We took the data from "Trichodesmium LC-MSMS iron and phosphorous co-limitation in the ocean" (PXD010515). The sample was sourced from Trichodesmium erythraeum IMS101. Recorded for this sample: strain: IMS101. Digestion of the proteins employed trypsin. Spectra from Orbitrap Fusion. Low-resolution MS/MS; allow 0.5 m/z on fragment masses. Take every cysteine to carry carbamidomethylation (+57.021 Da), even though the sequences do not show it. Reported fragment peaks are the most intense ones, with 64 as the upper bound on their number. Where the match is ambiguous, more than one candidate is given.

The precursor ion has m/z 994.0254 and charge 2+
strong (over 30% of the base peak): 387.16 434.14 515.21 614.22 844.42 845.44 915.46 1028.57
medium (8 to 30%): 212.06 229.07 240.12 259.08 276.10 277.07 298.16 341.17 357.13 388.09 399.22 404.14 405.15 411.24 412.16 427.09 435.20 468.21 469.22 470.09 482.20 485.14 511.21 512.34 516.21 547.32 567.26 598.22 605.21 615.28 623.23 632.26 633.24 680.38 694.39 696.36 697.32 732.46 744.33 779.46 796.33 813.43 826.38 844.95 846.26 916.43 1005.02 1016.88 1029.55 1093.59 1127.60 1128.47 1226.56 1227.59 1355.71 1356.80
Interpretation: EM(ox)QQVEVVIAPSLLTEGK
Reliability: firm
Alternative assignments: n/a
Modified residues: oxidation on M2; Elemental formula: C86H147N21O30S; Share of listed intensity explained: 47%; Backbone bonds with an ion: 9 of 17; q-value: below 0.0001; Organism: Trichodesmium erythraeum; Measured neutral mass: 1986.036 Da; Residues the ladder does not order: E1-M2, Q3-V5, P11-L13, T15-K18
Peak identities:
mz,ion
259.08,b2-H2O
277.07,b2
387.16,b3-H2O
434.14,y4
435.20,y4 iso1
515.21,b4-H2O or y10(2+)
547.32,y5
614.22,b5-H2O
632.26,b5
744.33,b6-NH3
826.38,y8-H2O
844.42,y8
915.46,y9
916.43,y9 iso1
1028.57,y10
1029.55,y10 iso1
1127.60,y11
1226.56,y12
1355.71,y13